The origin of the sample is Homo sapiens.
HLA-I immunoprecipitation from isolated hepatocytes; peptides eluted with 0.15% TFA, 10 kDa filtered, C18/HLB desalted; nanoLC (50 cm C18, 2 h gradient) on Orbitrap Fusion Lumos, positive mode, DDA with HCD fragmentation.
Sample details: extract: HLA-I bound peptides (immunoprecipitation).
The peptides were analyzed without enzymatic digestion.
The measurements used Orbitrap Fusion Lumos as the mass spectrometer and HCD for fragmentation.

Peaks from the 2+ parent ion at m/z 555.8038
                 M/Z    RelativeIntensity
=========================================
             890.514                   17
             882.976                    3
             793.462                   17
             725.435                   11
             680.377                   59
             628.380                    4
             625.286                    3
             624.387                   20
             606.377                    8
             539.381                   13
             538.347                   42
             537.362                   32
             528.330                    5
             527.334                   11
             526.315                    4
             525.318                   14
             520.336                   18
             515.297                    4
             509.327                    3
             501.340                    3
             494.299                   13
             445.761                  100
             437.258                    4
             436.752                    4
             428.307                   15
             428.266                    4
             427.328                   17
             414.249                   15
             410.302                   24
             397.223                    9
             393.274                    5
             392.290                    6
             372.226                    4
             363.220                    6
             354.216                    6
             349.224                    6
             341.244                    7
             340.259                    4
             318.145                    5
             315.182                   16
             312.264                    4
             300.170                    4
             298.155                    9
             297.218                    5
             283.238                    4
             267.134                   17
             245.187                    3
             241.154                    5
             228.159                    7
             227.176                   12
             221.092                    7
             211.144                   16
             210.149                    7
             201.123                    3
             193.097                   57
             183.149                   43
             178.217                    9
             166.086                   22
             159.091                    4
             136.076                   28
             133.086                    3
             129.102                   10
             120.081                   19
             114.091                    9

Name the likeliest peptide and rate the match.
GYPLWKVTF
P(correct): 99%

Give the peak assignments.
166.086 [y(1)]; 267.134 [y(2)]; 494.299 [y(4)]; 680.377 [y(5)]; 793.462 [y(6)]; 890.514 [y(7)]; 445.761 [y(7)++]; 221.092 [b(2)]; 318.145 [b(3)]; 436.752 [y(7)-H2O++]; 193.097 [a(2)]; 183.149 [internal PL-CO]; 201.123 [internal VT]; 211.144 [internal PL]; 300.170 [internal LW]; 315.182 [internal WK]; 397.223 [internal PLW]; 414.249 [internal WKV]; 428.266 [internal LWK]; 515.297 [internal WKVT]; 525.318 [internal PLWK]; 527.334 [internal LWKV]; 624.387 [internal PLWKV]; 725.435 [internal PLWKVT]; 120.081 [F immonium]; 136.076 [Y immonium]; 159.091 [W immonium]; 437.258 [y(7)-H2O++ isotope]

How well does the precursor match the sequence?
The computed m/z is 555.8028; the error is therefore +1.9 ppm.